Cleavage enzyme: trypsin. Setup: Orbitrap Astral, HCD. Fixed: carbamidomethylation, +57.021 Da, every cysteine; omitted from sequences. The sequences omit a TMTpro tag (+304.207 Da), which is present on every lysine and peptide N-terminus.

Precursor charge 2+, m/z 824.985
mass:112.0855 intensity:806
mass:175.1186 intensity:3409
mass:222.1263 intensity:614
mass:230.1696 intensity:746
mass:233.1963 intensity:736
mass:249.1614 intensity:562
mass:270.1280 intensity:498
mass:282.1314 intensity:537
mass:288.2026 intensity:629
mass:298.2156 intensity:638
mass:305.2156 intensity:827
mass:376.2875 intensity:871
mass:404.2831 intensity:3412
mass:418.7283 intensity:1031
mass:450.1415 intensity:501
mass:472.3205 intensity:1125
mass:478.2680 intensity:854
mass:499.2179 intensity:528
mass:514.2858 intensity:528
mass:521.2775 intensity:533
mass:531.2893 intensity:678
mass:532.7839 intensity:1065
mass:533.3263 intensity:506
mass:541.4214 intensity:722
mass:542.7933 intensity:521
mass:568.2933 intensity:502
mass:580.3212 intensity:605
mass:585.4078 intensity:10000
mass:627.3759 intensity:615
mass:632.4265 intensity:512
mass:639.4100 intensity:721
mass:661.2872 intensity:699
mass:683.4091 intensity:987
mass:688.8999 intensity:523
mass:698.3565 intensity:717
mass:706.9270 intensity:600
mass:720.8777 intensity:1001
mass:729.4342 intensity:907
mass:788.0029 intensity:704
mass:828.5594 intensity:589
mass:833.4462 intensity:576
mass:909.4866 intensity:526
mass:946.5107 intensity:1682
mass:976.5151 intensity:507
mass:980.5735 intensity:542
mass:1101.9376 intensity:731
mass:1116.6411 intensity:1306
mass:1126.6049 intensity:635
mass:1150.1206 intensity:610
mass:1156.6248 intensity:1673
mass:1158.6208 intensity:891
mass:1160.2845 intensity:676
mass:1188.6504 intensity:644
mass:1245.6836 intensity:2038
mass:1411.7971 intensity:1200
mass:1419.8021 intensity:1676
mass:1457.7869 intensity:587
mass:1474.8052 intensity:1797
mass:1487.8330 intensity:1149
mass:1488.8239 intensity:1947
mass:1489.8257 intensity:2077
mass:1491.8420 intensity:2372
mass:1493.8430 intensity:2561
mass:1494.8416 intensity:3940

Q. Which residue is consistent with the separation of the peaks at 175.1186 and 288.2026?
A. They sit 113.0840 apart, and that matches leucine or isoleucine (L/I) (residue mass 113.0841).

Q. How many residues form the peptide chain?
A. Residue count: 12.

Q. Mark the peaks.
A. [(175.1186, "y1 +R"), (288.2026, "y2 +L"), (472.3205, "y4 +AL"), (585.4078, "y5 +L"), (1116.6411, "y10"), (1245.6836, "y11 +E"), (404.2831, "b1 +V"), (533.3263, "b2 +E"), (683.4091, "y6-17"), (376.2875, "a1"), (112.0855, "R-17 immonium"), (305.2156, "tag ion")]

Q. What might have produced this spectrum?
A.
1. VEAMTLDLALLR (0.99)